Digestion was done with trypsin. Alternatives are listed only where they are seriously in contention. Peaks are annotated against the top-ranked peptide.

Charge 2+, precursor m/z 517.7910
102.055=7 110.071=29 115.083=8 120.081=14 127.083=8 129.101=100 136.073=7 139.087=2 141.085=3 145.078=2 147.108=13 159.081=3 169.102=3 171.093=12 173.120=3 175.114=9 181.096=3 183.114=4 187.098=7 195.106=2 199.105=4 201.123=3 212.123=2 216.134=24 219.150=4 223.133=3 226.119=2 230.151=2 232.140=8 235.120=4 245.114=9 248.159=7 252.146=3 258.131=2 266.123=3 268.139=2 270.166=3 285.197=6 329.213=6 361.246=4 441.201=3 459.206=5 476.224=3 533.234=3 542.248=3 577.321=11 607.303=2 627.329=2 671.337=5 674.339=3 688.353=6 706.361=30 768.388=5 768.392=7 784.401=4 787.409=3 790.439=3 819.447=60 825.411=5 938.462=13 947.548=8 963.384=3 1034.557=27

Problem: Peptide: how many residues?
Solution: 9 residues.

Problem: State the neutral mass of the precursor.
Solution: Taking the proton mass 1.00728 off the m/z and then multiplying by 2 gives 1033.567 Da.

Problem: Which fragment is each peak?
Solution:
248.159,y2
361.246,y3
577.321,y5
706.361,y6
819.447,y7
947.548,y8
216.134,b2
329.213,b3
674.339,b6
787.409,b7
129.101,y1-18
230.151,y2-18
688.353,y6-18
199.105,b2-17
459.206,int(IESE)
102.055,Imm-E

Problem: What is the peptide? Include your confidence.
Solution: SKIESELTK [0.99]

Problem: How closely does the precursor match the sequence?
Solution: Compared with the calculated m/z (517.7900), the error amounts to +1.8 ppm.

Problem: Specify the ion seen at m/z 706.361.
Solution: The identity of the m/z 706.361 peak is y6: the last 6 residues (ESELTK), charge 1+.

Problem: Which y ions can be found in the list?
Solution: y2, y3, y5, y6, y7 and y8.

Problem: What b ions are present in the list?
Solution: b2, b3, b6 and b7.